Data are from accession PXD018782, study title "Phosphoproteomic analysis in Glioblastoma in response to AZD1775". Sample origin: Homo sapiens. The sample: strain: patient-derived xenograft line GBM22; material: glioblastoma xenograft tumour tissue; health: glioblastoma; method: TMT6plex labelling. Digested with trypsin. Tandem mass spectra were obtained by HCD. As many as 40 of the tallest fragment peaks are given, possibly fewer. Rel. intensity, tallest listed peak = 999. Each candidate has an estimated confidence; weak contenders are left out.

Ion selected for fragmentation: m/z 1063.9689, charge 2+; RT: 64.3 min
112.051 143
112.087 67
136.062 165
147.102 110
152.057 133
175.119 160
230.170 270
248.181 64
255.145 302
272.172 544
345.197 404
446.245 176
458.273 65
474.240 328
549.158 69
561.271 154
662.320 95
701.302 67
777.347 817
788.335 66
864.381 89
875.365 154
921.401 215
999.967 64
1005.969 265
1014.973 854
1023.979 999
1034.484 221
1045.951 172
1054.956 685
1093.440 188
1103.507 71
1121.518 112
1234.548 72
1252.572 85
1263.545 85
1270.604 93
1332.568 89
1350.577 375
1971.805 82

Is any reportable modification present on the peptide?
Yes, this peptide has a TMT 6/10/11-plex tag on the N-terminus and phosphorylation on Y13.

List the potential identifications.
[TMT6plex]-DESTDSGLSMSSY[Phospho]SVPR
Certainty: 99%

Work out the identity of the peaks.
ion	m/z
immonium R-NH3	112.087
y1	175.119
tag ion	230.170
y2-NH3	255.145
y2	272.172
b1	345.197
a2	446.245
y4	458.273
b2	474.240
b3	561.271
b4	662.320
y5	701.302
b5	777.347
y6	788.335
b6	864.381
y7	875.365
b7	921.401
p-H3PO4(2+)	1014.973
b8	1034.484
p-H2O(2+)	1054.956
y9	1093.440
b9-H2O	1103.507
b9	1121.518
b10-H2O	1234.548
y11	1263.545
y12-H2O	1332.568
y12	1350.577

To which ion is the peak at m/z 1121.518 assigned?
The annotation at m/z 1121.518 is b9, which stands for the first 9 residues (DESTDSGLS), charge 1+.